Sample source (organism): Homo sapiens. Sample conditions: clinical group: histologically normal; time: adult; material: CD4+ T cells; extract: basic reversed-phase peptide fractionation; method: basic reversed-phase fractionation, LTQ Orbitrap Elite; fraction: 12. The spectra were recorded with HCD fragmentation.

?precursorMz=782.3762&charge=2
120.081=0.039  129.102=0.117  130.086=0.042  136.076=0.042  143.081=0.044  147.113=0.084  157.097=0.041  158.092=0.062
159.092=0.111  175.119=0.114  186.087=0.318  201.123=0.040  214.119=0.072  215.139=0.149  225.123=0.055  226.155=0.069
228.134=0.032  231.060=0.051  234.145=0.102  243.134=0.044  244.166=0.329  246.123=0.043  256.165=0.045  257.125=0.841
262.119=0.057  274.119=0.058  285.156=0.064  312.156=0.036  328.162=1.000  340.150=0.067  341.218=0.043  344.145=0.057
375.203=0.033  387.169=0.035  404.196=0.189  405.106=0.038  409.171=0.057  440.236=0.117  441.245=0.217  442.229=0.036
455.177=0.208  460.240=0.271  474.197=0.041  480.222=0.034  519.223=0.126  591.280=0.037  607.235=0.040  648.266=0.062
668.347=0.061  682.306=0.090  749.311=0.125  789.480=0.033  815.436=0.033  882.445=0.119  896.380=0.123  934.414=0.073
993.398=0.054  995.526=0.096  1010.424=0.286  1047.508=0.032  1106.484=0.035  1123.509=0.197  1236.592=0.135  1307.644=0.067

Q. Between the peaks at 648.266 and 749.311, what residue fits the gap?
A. Here the gap is 101.045, a match for threonine (T) with its residue mass of 101.048.

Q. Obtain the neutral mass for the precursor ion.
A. The m/z less the proton mass (1.00728), all multiplied by 2, is 1562.738 Da.

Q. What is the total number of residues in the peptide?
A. Number of residues: 14.

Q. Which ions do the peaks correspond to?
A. y1 +K 147.113; y2 +P 244.166; y3 +C[Carbamidomethyl] 404.196; y4 +D 519.223; y5 +E 648.266; y6 +T 749.311; y7 +F 896.380; y8 +N 1010.424; y9 +I 1123.509; y10 +L 1236.592; b2 +[Carbamyl]-AA 186.087; b3 +A 257.125; b4 +A 328.162; b5 +L 441.245; b8 +INF 815.436; y1-H2O 129.102; y1-NH3 130.086; y2-H2O 226.155; y3-NH3 387.169; y8-NH3 993.398; y9-NH3 1106.484; a2 158.092; int AA 143.081; int AAA 214.119; int IN 228.134; int AAL 256.165; int NF 262.119; int LIN 341.218; int INF 375.203; int EDC[Carbamidomethyl] 405.106; F immonium 120.081

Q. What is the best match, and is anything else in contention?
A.
  [Carbamyl]-AAAALINFTEDC[Carbamidomethyl]PK (0.99)